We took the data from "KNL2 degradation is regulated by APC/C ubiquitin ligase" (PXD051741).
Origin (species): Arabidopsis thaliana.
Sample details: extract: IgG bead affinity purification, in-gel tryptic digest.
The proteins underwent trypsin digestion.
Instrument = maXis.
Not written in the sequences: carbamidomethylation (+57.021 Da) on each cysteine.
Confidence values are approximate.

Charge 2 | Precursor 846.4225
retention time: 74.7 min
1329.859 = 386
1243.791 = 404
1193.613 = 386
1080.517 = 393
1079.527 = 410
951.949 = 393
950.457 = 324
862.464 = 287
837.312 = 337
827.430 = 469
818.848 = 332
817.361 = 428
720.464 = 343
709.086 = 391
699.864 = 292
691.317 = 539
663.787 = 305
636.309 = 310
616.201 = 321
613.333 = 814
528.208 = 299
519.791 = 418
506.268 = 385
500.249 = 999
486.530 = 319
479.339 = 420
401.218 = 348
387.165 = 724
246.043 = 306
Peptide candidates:
1. [Gln->pyro-Glu]-QFQLIEEMALEMVK (prob. 90%)
Theoretical neutral mass: 1690.8310 Da | Intensity explained: 30% | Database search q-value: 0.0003 | From protein: Pentatricopeptide repeat-containing protein At5g46580, chloroplastic (At5g46580, Q9LS25) | Species: Arabidopsis thaliana | Observed mass: 1690.830 Da
Assigned peaks: 506.268 (y4), 950.457 (y8), 1079.527 (y9), 387.165 (b3), 500.249 (b4), 613.333 (b5)